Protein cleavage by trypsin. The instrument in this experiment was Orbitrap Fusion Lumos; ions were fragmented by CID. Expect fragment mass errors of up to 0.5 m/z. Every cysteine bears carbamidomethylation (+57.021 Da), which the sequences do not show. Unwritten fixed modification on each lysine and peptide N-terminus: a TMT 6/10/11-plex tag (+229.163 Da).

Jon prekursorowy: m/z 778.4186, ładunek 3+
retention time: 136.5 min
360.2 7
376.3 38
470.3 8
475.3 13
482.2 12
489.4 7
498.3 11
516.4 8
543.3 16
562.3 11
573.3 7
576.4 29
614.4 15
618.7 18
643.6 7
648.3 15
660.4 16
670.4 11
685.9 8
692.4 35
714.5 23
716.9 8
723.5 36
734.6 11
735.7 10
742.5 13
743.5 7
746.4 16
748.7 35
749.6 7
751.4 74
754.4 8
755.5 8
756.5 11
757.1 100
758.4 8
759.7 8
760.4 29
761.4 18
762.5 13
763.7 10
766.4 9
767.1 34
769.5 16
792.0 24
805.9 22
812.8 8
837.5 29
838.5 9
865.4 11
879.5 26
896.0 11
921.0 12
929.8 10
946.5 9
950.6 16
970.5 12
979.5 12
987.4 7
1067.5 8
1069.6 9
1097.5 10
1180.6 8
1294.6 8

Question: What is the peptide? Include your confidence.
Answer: LAEAHPDCLM[+15.9949]LNFTVK
Chance of being right: 0.99
Could also be: none

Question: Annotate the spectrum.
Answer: 376.3 y1 | 475.3 y2 | 576.4 y3 | 723.5 y4 | 837.5 y5 | 950.6 y6 | 1097.5 y7 | 685.9 y9(2+) | 792.0 y11(2+) | 896.0 y13(2+) | 543.3 b3 | 614.4 b4 | 751.4 b5 | 482.2 b7(2+) | 562.3 b8(2+) | 618.7 b9(2+) | 692.4 b10(2+) | 748.7 b11(2+) | 805.9 b12(2+) | 879.5 b13(2+) | 929.8 b14(2+) | 979.5 b15(2+) | 921.0 b14-H2O(2+) | 970.5 b15-H2O(2+) | 838.5 y5 M+1